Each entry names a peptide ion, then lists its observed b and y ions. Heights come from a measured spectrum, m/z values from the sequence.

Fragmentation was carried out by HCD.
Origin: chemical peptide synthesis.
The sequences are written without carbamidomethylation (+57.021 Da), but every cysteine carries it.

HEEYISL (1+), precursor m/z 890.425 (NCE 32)
x:219.134 i:4 ion:y2 / x:267.109 i:98 ion:b2 / x:332.218 i:2 ion:y3 / x:396.151 i:67 ion:b3 / x:559.215 i:100 ion:b4 / x:672.299 i:42 ion:b5 / x:759.331 i:11 ion:b6

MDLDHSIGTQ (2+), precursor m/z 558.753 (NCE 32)
x:147.076 i:100 ion:y1 / x:247.075 i:21 ion:b2 / x:248.124 i:17 ion:y2 / x:305.146 i:5 ion:y3 / x:435.195 i:6 ion:b8++ / x:475.186 i:2 ion:b4 / x:485.719 i:2 ion:b9++ / x:612.245 i:14 ion:b5 /
x:642.321 i:3 ion:y6 / x:699.277 i:31 ion:b6 / x:757.348 i:7 ion:y7 / x:812.361 i:12 ion:b7 / x:869.382 i:22 ion:b8 / x:970.430 i:7 ion:b9 / x:985.458 i:12 ion:y9

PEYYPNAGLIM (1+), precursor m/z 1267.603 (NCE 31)
x:227.103 i:57 ion:b2 / x:263.142 i:6 ion:y2 / x:390.166 i:100 ion:b3 / x:504.285 i:6 ion:y5 / x:553.229 i:41 ion:b4 / x:650.282 i:9 ion:b5 / x:715.381 i:89 ion:y7 / x:764.325 i:13 ion:b6 /
x:835.362 i:16 ion:b7 / x:878.444 i:12 ion:y8 / x:892.384 i:11 ion:b8 / x:1005.468 i:19 ion:b9 / x:1118.552 i:14 ion:b10

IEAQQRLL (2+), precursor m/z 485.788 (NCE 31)
x:132.102 i:3 ion:y1 / x:243.134 i:32 ion:b2 / x:314.171 i:3 ion:b3 / x:363.698 i:2 ion:b6++ / x:401.287 i:5 ion:y3 / x:529.346 i:17 ion:y4 / x:657.404 i:17 ion:y5 / x:726.389 i:3 ion:b6 /
x:728.441 i:100 ion:y6 / x:839.473 i:6 ion:b7 / x:857.484 i:46 ion:y7

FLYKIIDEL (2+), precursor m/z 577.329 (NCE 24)
x:132.102 i:21 ion:y1 / x:261.160 i:32 ion:b2 / x:376.171 i:8 ion:y3 / x:424.223 i:3 ion:b3 / x:447.260 i:4 ion:b7++ / x:489.255 i:3 ion:y4 / x:503.795 i:1 ion:y8++ / x:511.781 i:10 ion:b8++ /
x:552.318 i:2 ion:b4 / x:602.340 i:2 ion:y5 / x:665.402 i:8 ion:b5 / x:730.435 i:9 ion:y6 / x:778.486 i:18 ion:b6 / x:893.513 i:100 ion:b7 / x:1006.582 i:8 ion:y8 / x:1022.556 i:32 ion:b8

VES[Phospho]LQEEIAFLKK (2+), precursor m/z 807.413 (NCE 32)
x:147.113 i:29 ion:y1 / x:229.118 i:29 ion:b2 / x:275.208 i:49 ion:y2 / x:388.292 i:26 ion:y3 / x:396.117 i:16 ion:b3 / x:535.360 i:34 ion:y4 / x:553.316 i:8 ion:y9++ / x:606.397 i:52 ion:y5 /
x:609.858 i:8 ion:y10++ / x:637.259 i:5 ion:b5 / x:693.357 i:5 ion:y11++ / x:719.481 i:33 ion:y6 / x:848.524 i:48 ion:y7 / x:977.567 i:100 ion:y8 / x:1079.466 i:2 ion:b9 / x:1105.625 i:66 ion:y9 /
x:1218.709 i:19 ion:y10 / x:1385.708 i:6 ion:y11

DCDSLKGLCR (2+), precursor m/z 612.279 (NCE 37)
x:175.119 i:24 ion:y1 / x:276.065 i:46 ion:b2 / x:317.179 i:7 ion:y5++ / x:335.150 i:10 ion:y2 / x:373.721 i:2 ion:y6++ / x:391.092 i:21 ion:b3 / x:417.237 i:10 ion:y7++ / x:448.234 i:7 ion:y3 /
x:474.750 i:8 ion:y8++ / x:478.124 i:18 ion:b4 / x:505.255 i:100 ion:y4 / x:554.766 i:16 ion:y9++ / x:633.350 i:78 ion:y5 / x:746.434 i:31 ion:y6 / x:776.324 i:2 ion:b7 / x:833.466 i:42 ion:y7 /
x:889.408 i:1 ion:b8 / x:948.493 i:39 ion:y8

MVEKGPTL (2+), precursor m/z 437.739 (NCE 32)
x:132.102 i:91 ion:y1 / x:231.116 i:22 ion:b2 / x:233.150 i:16 ion:y2 / x:330.202 i:32 ion:y3 / x:360.159 i:4 ion:b3 / x:387.224 i:46 ion:y4 / x:515.319 i:60 ion:y5 / x:545.275 i:13 ion:b5 /
x:644.361 i:100 ion:y6 / x:743.430 i:64 ion:y7

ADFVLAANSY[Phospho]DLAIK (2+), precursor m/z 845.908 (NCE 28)
x:147.113 i:6 ion:y1 / x:187.071 i:3 ion:b2 / x:260.197 i:6 ion:y2 / x:331.234 i:8 ion:y3 / x:334.140 i:67 ion:b3 / x:433.208 i:42 ion:b4 / x:444.318 i:8 ion:y4 / x:537.747 i:2 ion:y9++ /
x:546.292 i:21 ion:b5 / x:559.345 i:3 ion:y5 / x:573.266 i:2 ion:y10++ / x:617.329 i:18 ion:b6 / x:629.808 i:7 ion:y11++ / x:688.366 i:6 ion:b7 / x:802.375 i:10 ion:y6 / x:889.407 i:19 ion:y7 /
x:1003.450 i:45 ion:y8 / x:1074.487 i:74 ion:y9 / x:1145.524 i:100 ion:y10 / x:1247.498 i:1 ion:b11 / x:1258.608 i:59 ion:y11 / x:1357.676 i:5 ion:y12

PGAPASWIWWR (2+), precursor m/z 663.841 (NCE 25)
x:155.081 i:30 ion:b2 / x:175.119 i:6 ion:y1 / x:226.119 i:94 ion:b3 / x:323.171 i:6 ion:b4 / x:361.198 i:13 ion:y2 / x:394.208 i:9 ion:b5 / x:481.241 i:7 ion:b6 / x:547.278 i:26 ion:y3 /
x:551.285 i:65 ion:y8++ / x:586.804 i:24 ion:y9++ / x:660.362 i:24 ion:y4 / x:667.320 i:7 ion:b7 / x:780.404 i:7 ion:b8 / x:846.441 i:19 ion:y5 / x:933.473 i:24 ion:y6 / x:966.483 i:4 ion:b9 /
x:1004.510 i:13 ion:y7 / x:1101.563 i:100 ion:y8 / x:1152.562 i:2 ion:b10 / x:1172.600 i:8 ion:y9 / x:1229.621 i:20 ion:y10

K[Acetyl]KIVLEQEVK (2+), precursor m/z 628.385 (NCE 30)
x:147.113 i:19 ion:y1 / x:246.181 i:25 ion:y2 / x:299.208 i:64 ion:b2 / x:375.224 i:5 ion:y3 / x:412.292 i:40 ion:b3 / x:441.276 i:6 ion:b7++ / x:503.282 i:13 ion:y4 / x:505.798 i:10 ion:b8++ /
x:511.360 i:15 ion:b4 / x:543.332 i:13 ion:y9++ / x:555.332 i:1 ion:b9++ / x:624.444 i:10 ion:b5 / x:632.325 i:16 ion:y5 / x:745.409 i:36 ion:y6 / x:753.487 i:10 ion:b6 / x:844.477 i:66 ion:y7 /
x:881.545 i:5 ion:b7 / x:957.562 i:100 ion:y8 / x:1010.588 i:23 ion:b8 / x:1085.656 i:12 ion:y9 / x:1109.656 i:11 ion:b9

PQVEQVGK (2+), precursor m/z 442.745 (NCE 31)
x:147.113 i:28 ion:y1 / x:204.134 i:54 ion:y2 / x:226.119 i:84 ion:b2 / x:303.203 i:28 ion:y3 / x:325.187 i:20 ion:b3 / x:431.261 i:16 ion:y4 / x:454.230 i:15 ion:b4 / x:560.304 i:31 ion:y5 /
x:582.288 i:22 ion:b5 / x:659.372 i:100 ion:y6 / x:681.357 i:5 ion:b6 / x:738.378 i:4 ion:b7 / x:787.431 i:51 ion:y7